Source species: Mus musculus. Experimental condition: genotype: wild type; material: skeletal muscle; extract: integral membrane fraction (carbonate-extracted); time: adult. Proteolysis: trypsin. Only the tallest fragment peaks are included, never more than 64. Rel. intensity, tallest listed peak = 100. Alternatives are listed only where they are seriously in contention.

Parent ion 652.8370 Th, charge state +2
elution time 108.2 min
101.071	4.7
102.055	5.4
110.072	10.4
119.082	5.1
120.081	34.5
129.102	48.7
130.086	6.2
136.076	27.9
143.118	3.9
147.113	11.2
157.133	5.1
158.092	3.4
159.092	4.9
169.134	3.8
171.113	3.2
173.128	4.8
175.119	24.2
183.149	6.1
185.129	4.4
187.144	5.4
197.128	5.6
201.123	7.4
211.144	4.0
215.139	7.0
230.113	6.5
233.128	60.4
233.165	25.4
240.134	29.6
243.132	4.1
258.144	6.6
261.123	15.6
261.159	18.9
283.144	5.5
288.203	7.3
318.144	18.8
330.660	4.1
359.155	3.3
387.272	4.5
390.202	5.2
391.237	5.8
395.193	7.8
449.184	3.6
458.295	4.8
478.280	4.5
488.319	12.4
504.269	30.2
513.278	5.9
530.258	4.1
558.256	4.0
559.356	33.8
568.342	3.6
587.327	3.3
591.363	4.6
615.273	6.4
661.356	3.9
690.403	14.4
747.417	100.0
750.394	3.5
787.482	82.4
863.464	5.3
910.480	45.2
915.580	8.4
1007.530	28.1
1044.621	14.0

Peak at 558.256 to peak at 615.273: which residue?
The gap is 57.017, which matches glycine (G), residue mass 57.021.

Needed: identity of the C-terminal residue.
Arginine (R)

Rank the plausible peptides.
[Gln->pyro-Glu]-QSVPYGMATVIR, probability 0.99

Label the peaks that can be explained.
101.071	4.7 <immonium Q>
102.055	5.4 <none>
110.072	10.4 <none>
119.082	5.1 <none>
120.081	34.5 <none>
129.102	48.7 <none>
130.086	6.2 <none>
136.076	27.9 <immonium Y>
143.118	3.9 <none>
147.113	11.2 <none>
157.133	5.1 <none>
158.092	3.4 <y1-NH3>
159.092	4.9 <none>
169.134	3.8 <none>
171.113	3.2 <none>
173.128	4.8 <none>
175.119	24.2 <y1>
183.149	6.1 <none>
185.129	4.4 <none>
187.144	5.4 <none>
197.128	5.6 <none>
201.123	7.4 <none>
211.144	4.0 <none>
215.139	7.0 <none>
230.113	6.5 <none>
233.128	60.4 <none>
233.165	25.4 <none>
240.134	29.6 <none>
243.132	4.1 <none>
258.144	6.6 <none>
261.123	15.6 <none>
261.159	18.9 <none>
283.144	5.5 <none>
288.203	7.3 <y2>
318.144	18.8 <int. PYG>
330.660	4.1 <none>
359.155	3.3 <none>
387.272	4.5 <y3>
390.202	5.2 <none>
391.237	5.8 <none>
395.193	7.8 <b4>
449.184	3.6 <int. PYGM>
458.295	4.8 <none>
478.280	4.5 <none>
488.319	12.4 <y4>
504.269	30.2 <y9++>
513.278	5.9 <none>
530.258	4.1 <a5>
558.256	4.0 <b5>
559.356	33.8 <y5>
568.342	3.6 <none>
587.327	3.3 <none>
591.363	4.6 <none>
615.273	6.4 <b6>
661.356	3.9 <none>
690.403	14.4 <y6>
747.417	100.0 <y7>
750.394	3.5 <none>
787.482	82.4 <none>
863.464	5.3 <none>
910.480	45.2 <y8>
915.580	8.4 <none>
1007.530	28.1 <y9>
1044.621	14.0 <none>

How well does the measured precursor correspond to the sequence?
The m/z should be 652.8370 in theory, so the error is 0.0 ppm.

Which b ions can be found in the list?
b4, b5 and b6.